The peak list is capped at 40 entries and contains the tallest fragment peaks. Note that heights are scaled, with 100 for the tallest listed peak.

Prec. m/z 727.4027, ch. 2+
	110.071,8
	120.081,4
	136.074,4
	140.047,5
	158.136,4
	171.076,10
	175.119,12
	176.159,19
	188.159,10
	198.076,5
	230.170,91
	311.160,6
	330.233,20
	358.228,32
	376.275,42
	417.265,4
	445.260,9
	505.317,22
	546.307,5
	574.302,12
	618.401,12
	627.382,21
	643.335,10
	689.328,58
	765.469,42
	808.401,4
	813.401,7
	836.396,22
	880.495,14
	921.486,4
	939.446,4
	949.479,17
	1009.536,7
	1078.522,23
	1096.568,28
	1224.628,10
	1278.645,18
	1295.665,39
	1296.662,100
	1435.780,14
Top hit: [TMT6plex]-QSEDFLEK[TMT6plex] (0.99)
Modifications: a TMT 6/10/11-plex tag on the N-terminus and a TMT 6/10/11-plex tag on K8
Mass error: +2.9 ppm
Bonds covered: 7 of 7
Source protein: Uncharacterized protein (NEMVEDRAFT_v1g221287, A7T2A4)
Protein positions: 140-147
Taxon: Nematostella vectensis
Matched peaks: 120.081: immonium F; 230.170: tag ion; 330.233: a1; 358.228: b1; 376.275: y1; 417.265: a2; 445.260: b2; 505.317: y2; 546.307: a3; 574.302: b3; 618.401: y3; 689.328: b4; 765.469: y4; 808.401: a5; 836.396: b5; 880.495: y5; 921.486: a6; 949.479: b6; 1009.536: y6; 1078.522: b7; 1096.568: y7

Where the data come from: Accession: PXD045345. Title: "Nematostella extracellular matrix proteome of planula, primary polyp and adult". The sample derives from Nematostella vectensis. The sample: material: decellularized mesoglea (extracellular matrix). Protein cleavage by trypsin. Data acquired on Q Exactive.